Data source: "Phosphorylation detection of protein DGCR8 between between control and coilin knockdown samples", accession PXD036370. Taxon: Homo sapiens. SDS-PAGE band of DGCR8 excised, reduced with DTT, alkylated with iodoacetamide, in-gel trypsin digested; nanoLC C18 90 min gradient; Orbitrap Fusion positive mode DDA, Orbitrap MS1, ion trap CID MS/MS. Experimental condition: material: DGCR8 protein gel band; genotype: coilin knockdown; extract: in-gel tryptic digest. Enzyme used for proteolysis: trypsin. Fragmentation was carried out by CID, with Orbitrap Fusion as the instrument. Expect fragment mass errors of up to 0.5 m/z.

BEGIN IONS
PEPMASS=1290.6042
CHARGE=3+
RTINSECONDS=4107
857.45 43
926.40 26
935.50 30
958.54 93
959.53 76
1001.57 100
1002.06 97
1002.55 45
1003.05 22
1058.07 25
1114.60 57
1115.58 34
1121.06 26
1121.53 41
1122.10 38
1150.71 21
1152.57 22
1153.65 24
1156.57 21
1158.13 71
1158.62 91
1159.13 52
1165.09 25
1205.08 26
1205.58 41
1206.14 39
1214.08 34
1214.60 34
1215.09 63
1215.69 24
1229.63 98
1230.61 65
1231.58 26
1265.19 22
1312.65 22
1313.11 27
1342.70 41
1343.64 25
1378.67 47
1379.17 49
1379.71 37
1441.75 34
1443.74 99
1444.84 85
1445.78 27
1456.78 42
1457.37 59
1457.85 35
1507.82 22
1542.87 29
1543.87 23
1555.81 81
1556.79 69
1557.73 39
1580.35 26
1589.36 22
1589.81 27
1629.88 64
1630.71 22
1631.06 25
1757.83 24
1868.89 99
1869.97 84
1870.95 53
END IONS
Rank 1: VRPVYNFFEC(+57.02)ENPSEPFGASVTIDGVTYGSGTASSK, probability 90%
PTMs: carbamidomethylation on C10; Elemental formula: C171H253N43O58S; Monoisotopic mass: 3868.7890 Da; Explained intensity: 56%; Backbone bonds with an ion: 14 of 35; Protein match: Microprocessor complex subunit DGCR8 (DGCR8, Q8WYQ5); Species: Homo sapiens; Precursor neutral mass: 3868.791 Da
Fragment annotation: 857.45 (y9) | 958.54 (y10) | 1114.60 (y12) | 1229.63 (y13) | 1342.70 (y14) | 1443.74 (y15) | 1542.87 (y16) | 1629.88 (y17) | 1757.83 (y19) | 1001.57 (y21++) | 1158.13 (y24++) | 1215.09 (y25++) | 1152.57 (b9) | 1312.65 (b10) | 1441.75 (b11) | 1555.81 (b12) | 1868.89 (b15) | 1121.06 (b19++) | 1214.08 (b21++) | 1378.67 (b24++) | 1456.78 (b26++) | 1205.08 (b21-H2O++) | 1115.58 (y12 13C) | 1230.61 (y13 13C) | 1343.64 (y14 13C) | 1444.84 (y15 13C) | 1543.87 (y16 13C) | 1556.79 (b12 13C) | 1630.71 (y17 13C) | 1869.97 (b15 13C)